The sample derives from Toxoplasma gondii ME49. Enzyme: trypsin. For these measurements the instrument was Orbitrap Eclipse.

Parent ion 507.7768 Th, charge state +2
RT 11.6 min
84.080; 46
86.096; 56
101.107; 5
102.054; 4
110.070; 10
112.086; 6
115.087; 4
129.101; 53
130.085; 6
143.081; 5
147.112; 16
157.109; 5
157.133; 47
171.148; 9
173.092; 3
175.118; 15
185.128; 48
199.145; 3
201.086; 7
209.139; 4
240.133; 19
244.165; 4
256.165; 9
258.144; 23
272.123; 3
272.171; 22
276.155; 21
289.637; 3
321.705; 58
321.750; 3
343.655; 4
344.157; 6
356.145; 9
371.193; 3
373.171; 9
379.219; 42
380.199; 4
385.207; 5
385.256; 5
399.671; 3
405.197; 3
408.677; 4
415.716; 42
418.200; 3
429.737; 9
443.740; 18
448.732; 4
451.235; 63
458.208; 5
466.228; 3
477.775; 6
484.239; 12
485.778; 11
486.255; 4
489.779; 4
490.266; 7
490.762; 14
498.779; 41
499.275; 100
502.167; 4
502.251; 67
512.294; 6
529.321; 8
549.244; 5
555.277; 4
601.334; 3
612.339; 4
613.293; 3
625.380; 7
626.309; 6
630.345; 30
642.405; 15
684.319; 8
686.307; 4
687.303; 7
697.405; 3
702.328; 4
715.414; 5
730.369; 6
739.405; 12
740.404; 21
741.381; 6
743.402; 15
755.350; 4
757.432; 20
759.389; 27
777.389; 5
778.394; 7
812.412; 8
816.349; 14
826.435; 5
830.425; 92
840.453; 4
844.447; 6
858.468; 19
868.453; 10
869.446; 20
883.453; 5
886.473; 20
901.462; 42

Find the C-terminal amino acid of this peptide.
Lysine, symbol K.

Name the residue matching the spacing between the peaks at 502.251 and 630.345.
The residue matching the gap of 128.094 is lysine (K), residue mass 128.095.

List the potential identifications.
#1 LAAEKPEEK | secure

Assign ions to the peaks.
147.112: y1+
276.155: y2+
405.197: y3+
502.251: y4+
630.345: y5+
759.389: y6+
380.199: y6++
830.425: y7+
415.716: y7++
901.462: y8+
451.235: y8++
185.128: b2+
256.165: b3+
385.207: b4+
739.405: b7+
129.101: y1-H2O+
130.085: y1-NH3+
258.144: y2-H2O+
484.239: y4-H2O+
612.339: y5-H2O+
741.381: y6-H2O+
371.193: y6-H2O++
812.412: y7-H2O+
883.453: y8-H2O+
157.133: a2+
115.087: int. AA-CO
143.081: int. AA
173.092: int. AE-CO
201.086: int. AE
272.123: int. AAE
356.145: int. PEE
84.080: K-NH3 immonium
86.096: L/I immonium
101.107: K immonium
102.054: E immonium
Probable co-eluting peptide: KEDLTRPR, charge 2, m/z 507.79; its peaks: y1+ 175.118, y2+ 272.171, b3+ 373.171, b4+ 486.255, y4+ 529.321, y5+ 642.405, b6+ 743.402, y6+ 757.432, b7+ 840.453, y7+ 886.473